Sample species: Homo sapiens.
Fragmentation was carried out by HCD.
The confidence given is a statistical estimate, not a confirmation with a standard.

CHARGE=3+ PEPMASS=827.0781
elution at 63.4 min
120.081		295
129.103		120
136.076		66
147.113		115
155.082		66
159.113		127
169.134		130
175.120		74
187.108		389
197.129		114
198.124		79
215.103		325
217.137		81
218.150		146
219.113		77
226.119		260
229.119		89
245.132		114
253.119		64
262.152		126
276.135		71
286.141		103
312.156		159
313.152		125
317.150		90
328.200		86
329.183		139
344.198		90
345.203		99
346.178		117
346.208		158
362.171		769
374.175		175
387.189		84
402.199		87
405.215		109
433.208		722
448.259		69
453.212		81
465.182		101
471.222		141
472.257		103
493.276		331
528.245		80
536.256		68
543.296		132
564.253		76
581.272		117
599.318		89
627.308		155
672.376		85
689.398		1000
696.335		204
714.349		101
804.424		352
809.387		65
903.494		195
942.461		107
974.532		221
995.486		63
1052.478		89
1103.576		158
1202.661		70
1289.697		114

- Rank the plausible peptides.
  #1 DVFAMPQSGTGVSVEAVDPVFQAK (0.99)

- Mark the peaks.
  120.081 F immonium
129.103 y1-H2O
147.113 y1
169.134 PV-CO internal
187.108 a2
197.129 PV internal
198.124 PQ-CO internal
215.103 b2
218.150 y2
219.113 FA internal
226.119 PQ internal
229.119 VE internal
276.135 FQ internal
286.141 AVD internal
312.156 VDP internal
313.152 PQS internal
328.200 y3-H2O
329.183 y3-NH3
344.198 PVF internal
345.203 y6^2+
346.208 y3
362.171 b3
387.189 SVEA internal
405.215 a4
433.208 b4
471.222 PQSGT internal
472.257 PVFQ internal
493.276 y4
528.245 PQSGTG internal
536.256 a5
543.296 PVFQA internal
564.253 b5
672.376 y6-NH3
689.398 y6
804.424 y7
903.494 y8
974.532 y9
1103.576 y10

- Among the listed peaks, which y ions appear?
  y1, y2, y3, y4, y6, y7, y8, y9 and y10.

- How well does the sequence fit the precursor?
  The calculated value is m/z 827.0773, and the resulting error is +1.0 ppm.

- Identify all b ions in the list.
  b2, b3, b4 and b5.